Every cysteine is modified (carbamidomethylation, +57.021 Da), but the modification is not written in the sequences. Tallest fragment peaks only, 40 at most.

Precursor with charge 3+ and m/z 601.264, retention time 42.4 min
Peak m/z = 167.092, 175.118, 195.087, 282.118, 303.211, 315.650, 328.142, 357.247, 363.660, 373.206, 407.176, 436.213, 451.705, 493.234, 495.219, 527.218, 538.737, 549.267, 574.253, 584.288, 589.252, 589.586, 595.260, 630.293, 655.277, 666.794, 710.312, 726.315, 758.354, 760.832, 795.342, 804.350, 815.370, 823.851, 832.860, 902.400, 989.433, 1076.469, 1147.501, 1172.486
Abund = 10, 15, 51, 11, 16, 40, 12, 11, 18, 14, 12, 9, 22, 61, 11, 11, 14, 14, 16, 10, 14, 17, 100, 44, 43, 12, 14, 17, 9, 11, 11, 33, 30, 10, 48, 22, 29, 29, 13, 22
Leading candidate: HGSTSGQASSSGQHGSSSR
Estimated confidence: 0.99
Calculated monoisotopic mass: 1800.7735 Da
Bonds covered: 16 of 18
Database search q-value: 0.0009
Specificity: one end was not made by the enzyme
Order not fixed by the main ion series: none
Annotation:
y1	175.118
y4	436.213
y5	493.234
y6	630.293
y6^2	315.650
y7	758.354
y8	815.370
y9	902.400
y9^2	451.705
y10	989.433
y10^2	495.219
y11	1076.469
y11^2	538.737
y12	1147.501
y12^2	574.253
y14^2	666.794
y15^2	710.312
y16^2	760.832
y17^2	804.350
y18^2	832.860
b2	195.087
b3	282.118
b6	527.218
b7	655.277
b7^2	328.142
b8	726.315
b8^2	363.660
b9^2	407.176
b13	1172.486
y18-H2O^2	823.851
a2	167.092
prec-H2O^3	595.260

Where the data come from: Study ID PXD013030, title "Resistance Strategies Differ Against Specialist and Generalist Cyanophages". The sample: organism: Synechococcus; treatment: cyanophage infection. For digestion, trypsin was used. Precursors were fragmented using HCD; instrument: Q Exactive.